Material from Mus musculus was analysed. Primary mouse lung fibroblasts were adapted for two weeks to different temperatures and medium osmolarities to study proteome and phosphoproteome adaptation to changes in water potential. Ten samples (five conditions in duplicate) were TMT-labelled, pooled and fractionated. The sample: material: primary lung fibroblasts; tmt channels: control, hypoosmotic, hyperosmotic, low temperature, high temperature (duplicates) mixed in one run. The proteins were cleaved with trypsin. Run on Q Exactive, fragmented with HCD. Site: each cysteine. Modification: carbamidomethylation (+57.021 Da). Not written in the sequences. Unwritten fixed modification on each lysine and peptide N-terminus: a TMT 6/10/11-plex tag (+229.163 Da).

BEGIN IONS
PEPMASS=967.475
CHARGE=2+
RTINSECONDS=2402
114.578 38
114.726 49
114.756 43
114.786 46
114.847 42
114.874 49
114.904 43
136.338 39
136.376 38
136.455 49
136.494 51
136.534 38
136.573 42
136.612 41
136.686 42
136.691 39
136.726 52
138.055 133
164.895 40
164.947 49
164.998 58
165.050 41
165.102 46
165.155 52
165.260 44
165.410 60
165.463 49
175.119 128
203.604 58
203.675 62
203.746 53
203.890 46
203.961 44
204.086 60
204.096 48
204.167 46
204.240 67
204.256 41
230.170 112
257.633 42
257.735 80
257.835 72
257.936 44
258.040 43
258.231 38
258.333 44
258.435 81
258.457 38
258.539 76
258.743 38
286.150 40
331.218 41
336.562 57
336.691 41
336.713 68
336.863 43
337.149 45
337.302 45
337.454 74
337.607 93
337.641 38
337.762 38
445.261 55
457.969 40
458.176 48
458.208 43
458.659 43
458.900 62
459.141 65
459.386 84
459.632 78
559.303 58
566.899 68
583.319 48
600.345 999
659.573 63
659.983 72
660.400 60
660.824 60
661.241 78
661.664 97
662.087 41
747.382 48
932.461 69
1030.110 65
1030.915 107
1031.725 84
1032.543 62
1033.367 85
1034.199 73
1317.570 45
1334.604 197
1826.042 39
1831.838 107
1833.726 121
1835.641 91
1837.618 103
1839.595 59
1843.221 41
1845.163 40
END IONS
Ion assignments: 175.12 -> y1 +R, 600.35 -> y5, 331.22 -> b1 +T, 445.26 -> b2 +N, 559.30 -> b3 +N, 747.38 -> b5 +ST, 932.46 -> b7 +AN, 1334.60 -> b11, 286.15 -> y2-NH3, 583.32 -> y5-NH3, 1317.57 -> b11-NH3, 230.17 -> whole tag
Proposed peptide: TNNSTANTGEDPSLQR
Reliability: high, 90%
PTMs: only the fixed ones
Formula: C74[13C]4H129N24[15N]O32
Share of listed intensity explained: 27%
Bond coverage: 7 of 15
Source protein: BAR/IMD domain-containing adapter protein 2-like 1 (Baiap2l1, Q9DBJ3)
Location: 314-329
Protein's organism: Mus musculus
Precursor neutral mass: 1932.935 Da
Residues whose order the peaks leave open: S4-T5, A6-N7, T8-D11, P12-Q15